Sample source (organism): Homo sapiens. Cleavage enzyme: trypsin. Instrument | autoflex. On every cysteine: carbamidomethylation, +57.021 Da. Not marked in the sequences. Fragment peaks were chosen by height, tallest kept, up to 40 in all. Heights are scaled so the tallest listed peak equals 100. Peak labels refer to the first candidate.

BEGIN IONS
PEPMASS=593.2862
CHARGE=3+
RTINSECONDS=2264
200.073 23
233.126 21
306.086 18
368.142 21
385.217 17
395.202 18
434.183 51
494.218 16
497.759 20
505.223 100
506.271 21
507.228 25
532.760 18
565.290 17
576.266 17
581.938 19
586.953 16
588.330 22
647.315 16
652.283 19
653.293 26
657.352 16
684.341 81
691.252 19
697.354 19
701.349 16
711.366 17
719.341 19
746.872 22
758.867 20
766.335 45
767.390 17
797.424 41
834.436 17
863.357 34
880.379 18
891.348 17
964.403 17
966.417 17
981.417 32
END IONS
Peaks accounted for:
mz,ion
434.183,y4
505.223,y5
652.283,y6
766.335,y7
880.379,y8
981.417,y9
684.341,b6
797.424,b7
758.867,b14 2+
863.357,y8-NH3
964.403,y9-NH3
497.759,b9-H2O 2+
Assignment: FQHSLAITNNFAN[Deamidated]GDK
How sure: fairly high, 90%
Molecular formula: C78H116N22O26; Calculated monoisotopic mass: 1776.8431 Da; Bond coverage: 8 of 15; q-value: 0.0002; Source protein: Dedicator of cytokinesis protein 10 (DOCK10, Q96BY6); Species: Homo sapiens; Order taken from the database: F1-A6, N13-G14, D15-K16